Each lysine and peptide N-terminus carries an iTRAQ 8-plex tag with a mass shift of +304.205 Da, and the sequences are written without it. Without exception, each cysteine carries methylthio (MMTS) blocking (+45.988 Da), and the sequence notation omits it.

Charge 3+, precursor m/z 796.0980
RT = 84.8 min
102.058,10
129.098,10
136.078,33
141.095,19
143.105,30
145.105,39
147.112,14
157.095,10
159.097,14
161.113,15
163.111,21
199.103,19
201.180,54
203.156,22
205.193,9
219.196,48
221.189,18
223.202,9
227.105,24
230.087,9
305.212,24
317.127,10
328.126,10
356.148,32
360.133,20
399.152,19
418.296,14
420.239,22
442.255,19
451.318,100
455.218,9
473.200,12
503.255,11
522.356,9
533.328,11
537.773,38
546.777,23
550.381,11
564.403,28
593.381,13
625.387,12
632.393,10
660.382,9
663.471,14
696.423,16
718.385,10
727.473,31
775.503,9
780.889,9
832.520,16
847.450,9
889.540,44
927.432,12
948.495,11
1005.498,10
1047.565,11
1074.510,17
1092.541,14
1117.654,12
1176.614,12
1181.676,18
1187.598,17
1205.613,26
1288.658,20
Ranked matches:
* HFETGESLPEEVYLK [0.99]
Formula: C95[13C]14H168N24[15N]2O33
Error: +1.9 ppm
Backbone bonds with an ion: 8 of 14
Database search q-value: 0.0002
Neutral mass: 2385.272 Da
Order not fixed by the main ion series: H1-E3, T4-E6, P9-E11
Fragment ions: Imm-Y = 136.078, whole tag = 305.212, internal-PEE = 356.148, y1 = 451.318, internal-PEEV = 455.218, b6^2 = 503.255, b7^2 = 546.777, y2 = 564.403, b3 = 718.385, y3 = 727.473, b11^2 = 780.889, b6 = 1005.498, b7-H2O = 1074.510, b7 = 1092.541, y7 = 1181.676, b8-H2O = 1187.598, b8 = 1205.613

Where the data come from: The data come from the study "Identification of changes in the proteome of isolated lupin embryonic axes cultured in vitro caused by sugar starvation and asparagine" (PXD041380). The study's record names Lupinus albus and Lupinus mutabilis. The study asks how sugar starvation and asparagine feeding change the proteome of lupin embryonic axes, with a focus on lipid breakdown, peroxisomes and autophagy. Embryonic axes of white lupin and Andean lupin were isolated from imbibed seeds and cultured for 96 h in the dark on Heller medium with or without 60 mM sucrose, each with or without 35 mM asparagine. Proteins were compared by multiplexed iTRAQ labelling in three independent experiments. Experimental condition: material: embryonic axes; time: 96 h in vitro culture; medium: Heller medium. Digestion protease: trypsin. Recorded on Q Exactive.